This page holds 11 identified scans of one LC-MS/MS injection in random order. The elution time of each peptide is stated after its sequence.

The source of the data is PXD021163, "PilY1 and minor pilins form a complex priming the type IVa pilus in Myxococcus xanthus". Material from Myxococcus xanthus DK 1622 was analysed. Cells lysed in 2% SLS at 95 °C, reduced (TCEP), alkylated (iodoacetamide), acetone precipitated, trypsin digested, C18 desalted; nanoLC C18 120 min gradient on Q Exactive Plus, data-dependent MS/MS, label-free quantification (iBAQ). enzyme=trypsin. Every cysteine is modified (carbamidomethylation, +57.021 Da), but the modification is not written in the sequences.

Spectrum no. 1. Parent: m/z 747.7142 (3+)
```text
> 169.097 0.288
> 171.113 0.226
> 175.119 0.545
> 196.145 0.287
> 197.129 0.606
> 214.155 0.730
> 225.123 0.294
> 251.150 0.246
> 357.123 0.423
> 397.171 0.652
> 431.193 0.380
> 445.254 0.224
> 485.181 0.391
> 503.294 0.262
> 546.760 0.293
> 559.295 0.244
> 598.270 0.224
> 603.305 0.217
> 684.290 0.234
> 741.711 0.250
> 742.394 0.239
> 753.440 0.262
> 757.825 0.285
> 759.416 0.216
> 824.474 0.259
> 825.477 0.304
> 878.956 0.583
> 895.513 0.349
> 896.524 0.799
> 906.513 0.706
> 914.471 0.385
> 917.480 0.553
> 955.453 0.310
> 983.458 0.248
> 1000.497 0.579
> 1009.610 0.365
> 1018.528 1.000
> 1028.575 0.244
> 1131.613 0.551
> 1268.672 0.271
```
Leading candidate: QLGDAPDIYHLTGTSLNAAAGR
Match probability: 0.99
Not ruled out: none in contention
Marked peaks:
1018.53	y11
214.16	a2
397.17	b4-NH3
878.96	y17++
1000.50	y20++
917.48	y10
1131.61	y12
175.12	y1
914.47	y18++
955.45	b9-H2O
225.12	b2-NH3
546.76	b10-H2O++
169.10	AP internal
1268.67	y13
741.71	precursor-H2O+++
251.15	HL internal
559.30	y6
171.11	LG internal
445.25	y5
603.31	b11-H2O++
759.42	y8
tR = 68.2 min

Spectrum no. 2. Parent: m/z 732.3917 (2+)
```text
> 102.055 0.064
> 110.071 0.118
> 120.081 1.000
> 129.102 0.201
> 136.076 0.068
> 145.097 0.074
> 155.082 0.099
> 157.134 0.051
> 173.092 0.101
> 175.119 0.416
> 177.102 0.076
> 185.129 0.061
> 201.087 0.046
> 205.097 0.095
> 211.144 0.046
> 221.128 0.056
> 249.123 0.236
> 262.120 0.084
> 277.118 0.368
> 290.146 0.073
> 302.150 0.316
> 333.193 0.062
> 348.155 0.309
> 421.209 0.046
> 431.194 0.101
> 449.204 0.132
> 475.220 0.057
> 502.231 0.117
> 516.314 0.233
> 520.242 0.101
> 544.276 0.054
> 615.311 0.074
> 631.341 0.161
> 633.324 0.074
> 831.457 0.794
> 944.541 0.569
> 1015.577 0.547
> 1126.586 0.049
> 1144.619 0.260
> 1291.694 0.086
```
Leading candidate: ATFEALVTDLIDR
Match probability: 0.99
Not ruled out: none in contention
Marked peaks:
120.08	Imm-F
831.46	y7
944.54	y8
1015.58	y9
175.12	y1
277.12	FE internal
302.15	b3-H2O
348.16	FEA internal
1144.62	y10
249.12	TF internal
516.31	y4
631.34	y5
449.20	b4
502.23	b5-H2O
520.24	b5
431.19	b4-H2O
173.09	b2
155.08	b2-H2O
1291.69	y11
145.10	a2
633.32	b6
615.31	b6-H2O
290.15	y2
102.06	Imm-E
185.13	AL internal
221.13	TF-CO internal
157.13	AL-CO internal
421.21	a4
201.09	EA internal
tR = 110.4 min

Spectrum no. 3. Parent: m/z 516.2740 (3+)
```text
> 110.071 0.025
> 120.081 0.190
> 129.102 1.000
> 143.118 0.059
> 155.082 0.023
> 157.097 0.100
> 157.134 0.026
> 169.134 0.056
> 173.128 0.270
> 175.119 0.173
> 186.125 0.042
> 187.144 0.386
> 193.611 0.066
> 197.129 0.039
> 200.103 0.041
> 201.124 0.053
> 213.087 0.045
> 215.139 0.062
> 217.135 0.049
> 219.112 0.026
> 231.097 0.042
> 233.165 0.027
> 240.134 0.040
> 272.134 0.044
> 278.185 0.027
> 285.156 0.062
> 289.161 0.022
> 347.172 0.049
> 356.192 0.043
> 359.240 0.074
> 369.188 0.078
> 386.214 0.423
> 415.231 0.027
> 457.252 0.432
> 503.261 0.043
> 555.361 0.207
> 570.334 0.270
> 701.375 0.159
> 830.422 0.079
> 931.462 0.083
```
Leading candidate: GVQAFITEMLAPNR
Match probability: 0.99
Not ruled out: none in contention
Marked peaks:
129.10	a2
457.25	y4
386.21	y3
187.14	IT-CO internal
570.33	y5
120.08	Imm-F
175.12	y1
701.38	y6
157.10	b2
931.46	y8
830.42	y7
369.19	y3-NH3
193.61	y3++
285.16	b3
215.14	IT internal
347.17	QAF internal
213.09	TE-H2O internal
272.13	y2-NH3
503.26	b5
356.19	b4
231.10	TE internal
200.10	QA internal
197.13	IT-H2O internal
219.11	AF internal
289.16	y2
tR = 98.0 min

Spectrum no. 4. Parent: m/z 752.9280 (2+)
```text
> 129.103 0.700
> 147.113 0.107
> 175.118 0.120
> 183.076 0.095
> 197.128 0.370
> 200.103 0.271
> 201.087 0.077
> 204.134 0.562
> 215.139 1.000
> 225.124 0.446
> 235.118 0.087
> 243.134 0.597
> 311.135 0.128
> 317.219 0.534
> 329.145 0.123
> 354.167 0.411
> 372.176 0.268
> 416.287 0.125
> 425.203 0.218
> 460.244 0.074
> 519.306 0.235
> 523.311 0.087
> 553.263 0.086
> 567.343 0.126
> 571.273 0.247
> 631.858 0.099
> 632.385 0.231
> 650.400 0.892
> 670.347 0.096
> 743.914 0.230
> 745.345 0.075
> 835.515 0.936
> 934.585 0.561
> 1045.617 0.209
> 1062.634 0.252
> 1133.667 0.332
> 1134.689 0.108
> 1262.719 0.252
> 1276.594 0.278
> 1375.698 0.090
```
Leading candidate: EIEAQVGKPHVLGK
Match probability: 0.99
Not ruled out: none in contention
Marked peaks:
215.14	a2
835.52	y8
650.40	y6
129.10	y1-H2O
243.13	b2
204.13	y2
934.59	y9
317.22	y3
225.12	b2-H2O
354.17	b3-H2O
200.10	AQ internal
372.18	b3
1062.63	y10
1262.72	y12
571.27	b5
425.20	b4-H2O
1045.62	y10-NH3
311.14	EAQ-H2O internal
567.34	y11++
416.29	y4
329.15	EAQ internal
147.11	y1
631.86	y12++
670.35	b6
183.08	EA-H2O internal
523.31	y10-NH3++
235.12	PH internal
553.26	b5-H2O
201.09	EA internal
tR = 27.9 min

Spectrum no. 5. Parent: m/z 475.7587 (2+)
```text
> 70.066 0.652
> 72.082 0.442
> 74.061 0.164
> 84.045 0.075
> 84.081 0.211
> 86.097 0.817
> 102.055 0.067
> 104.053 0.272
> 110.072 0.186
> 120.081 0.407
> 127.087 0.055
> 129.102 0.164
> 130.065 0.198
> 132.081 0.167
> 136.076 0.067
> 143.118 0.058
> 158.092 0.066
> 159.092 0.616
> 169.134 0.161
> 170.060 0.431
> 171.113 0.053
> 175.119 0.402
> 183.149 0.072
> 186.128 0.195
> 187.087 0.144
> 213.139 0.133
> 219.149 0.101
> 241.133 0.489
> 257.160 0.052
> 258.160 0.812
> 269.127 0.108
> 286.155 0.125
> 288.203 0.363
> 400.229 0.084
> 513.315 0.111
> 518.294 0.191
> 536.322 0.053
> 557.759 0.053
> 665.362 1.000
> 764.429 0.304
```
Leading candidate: WVFTELR
Match probability: 0.99
Not ruled out: none in contention
Marked peaks:
665.36	y5
86.10	Imm-L/I
258.16	a2
159.09	Imm-W
72.08	Imm-V
120.08	Imm-F
175.12	y1
288.20	y2
764.43	y6
518.29	y4
74.06	Imm-T
286.16	b2
84.05	Imm-E-H2O
102.06	Imm-E
158.09	y1-NH3
tR = 66.9 min

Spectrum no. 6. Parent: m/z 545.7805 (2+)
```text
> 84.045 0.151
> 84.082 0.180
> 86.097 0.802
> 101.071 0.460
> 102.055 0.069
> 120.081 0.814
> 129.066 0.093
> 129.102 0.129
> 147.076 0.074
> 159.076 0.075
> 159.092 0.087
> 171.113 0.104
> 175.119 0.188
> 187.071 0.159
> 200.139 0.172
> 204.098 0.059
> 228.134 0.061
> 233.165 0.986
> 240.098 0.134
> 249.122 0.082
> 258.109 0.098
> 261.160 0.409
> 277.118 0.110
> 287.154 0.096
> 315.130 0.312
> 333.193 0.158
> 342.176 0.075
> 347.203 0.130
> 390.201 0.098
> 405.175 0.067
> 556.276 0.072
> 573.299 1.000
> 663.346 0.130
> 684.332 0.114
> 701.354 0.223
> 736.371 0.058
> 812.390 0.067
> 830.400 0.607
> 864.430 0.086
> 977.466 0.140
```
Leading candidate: LFEQPETAR
Match probability: 0.99
Not ruled out: none in contention
Marked peaks:
573.30	y5
233.17	a2
120.08	Imm-F
86.10	Imm-L/I
830.40	y7
101.07	Imm-Q
261.16	b2
701.35	y6
175.12	y1
84.05	Imm-E-H2O
977.47	y8
240.10	EQ-H2O internal
347.20	y3
684.33	y6-NH3
277.12	FE internal
258.11	EQ internal
390.20	b3
287.15	y5++
249.12	FE-CO internal
342.18	y6-H2O++
556.28	y5-NH3
102.06	Imm-E
405.18	FEQ internal
812.39	y7-H2O
tR = 27.2 min

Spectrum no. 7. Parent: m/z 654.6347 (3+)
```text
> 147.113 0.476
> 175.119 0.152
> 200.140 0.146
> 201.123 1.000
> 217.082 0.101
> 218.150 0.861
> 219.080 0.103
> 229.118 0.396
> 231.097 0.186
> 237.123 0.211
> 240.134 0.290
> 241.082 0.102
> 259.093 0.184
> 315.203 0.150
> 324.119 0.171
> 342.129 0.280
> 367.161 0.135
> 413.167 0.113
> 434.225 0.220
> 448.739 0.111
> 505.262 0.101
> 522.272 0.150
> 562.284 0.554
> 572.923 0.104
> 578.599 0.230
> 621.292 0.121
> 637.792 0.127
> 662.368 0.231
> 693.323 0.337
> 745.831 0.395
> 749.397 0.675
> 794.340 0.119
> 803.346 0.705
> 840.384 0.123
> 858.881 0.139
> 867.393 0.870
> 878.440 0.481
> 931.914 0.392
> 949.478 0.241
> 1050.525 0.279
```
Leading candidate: VEKDTDRDYFMGASEAK
Match probability: 0.99
Not ruled out: none in contention
Marked peaks:
201.12	a2
867.39	y15++
218.15	y2
803.35	y14++
562.28	y6
147.11	y1
229.12	b2
745.83	y13++
931.91	y16++
693.32	y7
578.60	y15+++
434.23	y4
200.14	y2-H2O
858.88	y15-NH3++
637.79	y11++
840.38	y8
794.34	y14-H2O++
505.26	y5
217.08	DT internal
tR = 29.0 min

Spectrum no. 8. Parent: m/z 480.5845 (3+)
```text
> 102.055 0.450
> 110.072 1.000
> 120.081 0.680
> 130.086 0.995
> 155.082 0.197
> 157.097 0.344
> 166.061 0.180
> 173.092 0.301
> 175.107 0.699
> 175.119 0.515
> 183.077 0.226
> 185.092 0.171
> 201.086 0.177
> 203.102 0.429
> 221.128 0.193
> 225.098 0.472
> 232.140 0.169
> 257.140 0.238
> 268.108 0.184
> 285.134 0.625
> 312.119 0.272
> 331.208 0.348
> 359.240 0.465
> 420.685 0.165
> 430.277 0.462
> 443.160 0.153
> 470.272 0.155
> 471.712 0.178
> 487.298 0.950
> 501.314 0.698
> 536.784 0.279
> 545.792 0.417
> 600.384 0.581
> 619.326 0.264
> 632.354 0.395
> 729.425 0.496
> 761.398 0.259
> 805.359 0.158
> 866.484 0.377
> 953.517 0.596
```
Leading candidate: TTFHSHEIQALR
Match probability: 0.99
Not ruled out: none in contention
Marked peaks:
110.07	Imm-H
487.30	y4
175.11	a2
120.08	Imm-F
285.13	FH internal
953.52	y8
600.38	y5
175.12	y1
729.43	y6
225.10	HS internal
359.24	y3
102.06	Imm-E
203.10	b2
545.79	y9++
866.48	y7
536.78	y9-H2O++
619.33	y10++
257.14	FH-CO internal
185.09	b2-H2O
420.69	b7++
470.27	y4-NH3
tR = 24.6 min

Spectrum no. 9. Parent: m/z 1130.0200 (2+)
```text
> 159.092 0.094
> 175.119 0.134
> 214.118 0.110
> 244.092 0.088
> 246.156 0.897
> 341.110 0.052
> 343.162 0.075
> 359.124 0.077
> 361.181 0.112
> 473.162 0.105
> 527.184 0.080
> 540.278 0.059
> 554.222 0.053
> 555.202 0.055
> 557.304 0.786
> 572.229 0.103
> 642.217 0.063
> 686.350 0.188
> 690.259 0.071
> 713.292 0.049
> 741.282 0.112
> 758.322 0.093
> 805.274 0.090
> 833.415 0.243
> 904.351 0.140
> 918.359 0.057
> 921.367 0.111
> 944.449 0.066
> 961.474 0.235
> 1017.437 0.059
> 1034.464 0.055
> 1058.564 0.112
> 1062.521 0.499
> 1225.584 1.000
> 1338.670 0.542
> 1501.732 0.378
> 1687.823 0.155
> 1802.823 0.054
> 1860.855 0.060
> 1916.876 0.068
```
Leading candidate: VNEGGDWYIYTQFEPVDAR
Match probability: 0.99
Not ruled out: none in contention
Marked peaks:
1225.58	y10
246.16	y2
557.30	y5
1338.67	y11
1062.52	y9
1501.73	y12
833.42	y7
961.47	y8
686.35	y6
1687.82	y13
904.35	b8-NH3
175.12	y1
741.28	b7-NH3
361.18	y3
921.37	b8
214.12	b2
572.23	b6
159.09	Imm-W
244.09	NE internal
343.16	b3
1916.88	y16
944.45	y8-NH3
1017.44	b9-NH3
540.28	y5-NH3
1034.46	b9
555.20	b6-NH3
1802.82	y14
554.22	b6-H2O
tR = 85.7 min

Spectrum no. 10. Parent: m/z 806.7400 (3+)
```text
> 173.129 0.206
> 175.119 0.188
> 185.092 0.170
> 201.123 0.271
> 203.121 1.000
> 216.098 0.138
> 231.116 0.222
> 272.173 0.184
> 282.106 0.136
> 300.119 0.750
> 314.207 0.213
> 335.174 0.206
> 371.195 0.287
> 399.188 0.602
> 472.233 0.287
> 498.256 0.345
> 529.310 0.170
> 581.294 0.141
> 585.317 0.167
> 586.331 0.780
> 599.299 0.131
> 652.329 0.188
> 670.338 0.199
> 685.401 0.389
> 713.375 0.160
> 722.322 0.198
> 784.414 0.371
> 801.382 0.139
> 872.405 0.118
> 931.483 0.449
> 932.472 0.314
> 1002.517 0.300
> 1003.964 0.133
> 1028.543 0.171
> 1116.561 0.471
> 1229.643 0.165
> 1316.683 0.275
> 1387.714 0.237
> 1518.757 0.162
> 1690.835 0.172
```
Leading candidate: VMPSDVVTAMASLNAFAQLHGMK
Match probability: 0.99
Not ruled out: none in contention
Marked peaks:
203.12	a2
300.12	PSD internal
399.19	PSDV internal
1116.56	y10
931.48	y8
784.41	y7
498.26	PSDVV internal
1002.52	y9
472.23	y4
1316.68	y12
201.12	VT internal
1387.71	y13
231.12	b2
173.13	VT-CO internal
335.17	y3
1690.84	y16
185.09	PS internal
585.32	y5
1229.64	y11
1518.76	y14
713.38	y6
282.11	PSD-H2O internal
599.30	PSDVVT internal
Apparently also in the isolation window: VCGYIEPLPSDAVQQYEFVDDIVGGSIPR/4 at m/z 806.65, with y1 175.12, y2 272.17, y5 529.31, y6 586.33, y7 685.40, b6 722.32, y10 1028.54
tR = 114.9 min

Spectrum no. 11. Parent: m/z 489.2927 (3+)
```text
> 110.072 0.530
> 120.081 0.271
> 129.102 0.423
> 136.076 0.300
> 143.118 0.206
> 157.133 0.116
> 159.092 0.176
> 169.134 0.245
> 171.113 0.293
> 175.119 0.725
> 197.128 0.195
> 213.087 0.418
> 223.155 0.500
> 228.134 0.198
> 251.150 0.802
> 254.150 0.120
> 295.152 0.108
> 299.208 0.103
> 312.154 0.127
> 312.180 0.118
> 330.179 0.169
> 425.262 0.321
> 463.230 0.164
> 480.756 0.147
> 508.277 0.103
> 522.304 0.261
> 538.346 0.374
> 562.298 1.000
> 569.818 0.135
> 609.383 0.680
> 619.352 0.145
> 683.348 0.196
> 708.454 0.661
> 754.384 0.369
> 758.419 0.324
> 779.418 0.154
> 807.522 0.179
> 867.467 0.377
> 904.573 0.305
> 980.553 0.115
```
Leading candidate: HLPDVPVVAIIHR
Match probability: 0.99
Not ruled out: none in contention
Marked peaks:
562.30	b5
251.15	b2
175.12	y1
609.38	y5
708.45	y6
110.07	Imm-H
223.16	a2
213.09	PD internal
538.35	y4
758.42	b7
425.26	y3
904.57	y8
169.13	VP-CO internal
197.13	VP internal
807.52	y7
330.18	b6++
463.23	b4
312.15	PDV internal
312.18	y2
295.15	y2-NH3
508.28	PDVPV internal
Apparently also in the isolation window: LGGVGTILAHEIER/3 at m/z 488.94, with b2 171.11, b3 228.13, y5 683.35, y6 754.38, y7 867.47, y8 980.55
tR = 64.2 min